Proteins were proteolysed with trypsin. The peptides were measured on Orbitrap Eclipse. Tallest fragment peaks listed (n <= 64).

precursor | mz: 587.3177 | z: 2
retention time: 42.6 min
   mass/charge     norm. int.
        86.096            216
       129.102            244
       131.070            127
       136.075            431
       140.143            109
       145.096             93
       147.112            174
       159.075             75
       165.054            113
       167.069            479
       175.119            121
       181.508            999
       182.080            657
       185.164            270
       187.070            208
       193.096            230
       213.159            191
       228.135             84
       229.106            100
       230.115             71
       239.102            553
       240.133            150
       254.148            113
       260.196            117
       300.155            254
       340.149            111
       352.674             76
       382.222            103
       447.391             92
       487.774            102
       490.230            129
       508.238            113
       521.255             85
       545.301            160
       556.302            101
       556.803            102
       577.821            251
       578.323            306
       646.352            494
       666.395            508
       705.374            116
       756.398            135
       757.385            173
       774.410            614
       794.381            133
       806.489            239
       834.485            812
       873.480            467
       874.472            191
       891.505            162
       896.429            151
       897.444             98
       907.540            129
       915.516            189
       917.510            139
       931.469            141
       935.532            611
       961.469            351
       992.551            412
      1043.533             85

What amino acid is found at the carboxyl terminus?
Tyrosine [Y].

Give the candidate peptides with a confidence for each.
  LVARPEPATGY: 99%

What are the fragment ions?
86.096 imm(L/I); 136.075 imm(Y); 159.075 internal TG; 182.080 y1; 185.164 a2; 213.159 b2; 230.115 internal ATG; 239.102 y2; 340.149 y3; 382.222 b7^2; 487.774 b10-H2O^2; 490.230 y5-H2O; 508.238 y5; 666.395 b6; 806.489 a8; 834.485 b8; 917.510 b9-H2O; 935.532 b9; 961.469 y9; 992.551 b10

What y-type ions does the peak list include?
y1, y2, y3, y5 and y9.

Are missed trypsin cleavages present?
Missed sites: 0.

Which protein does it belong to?
Fascin (FSCN1, Q16658), residues 202 to 212.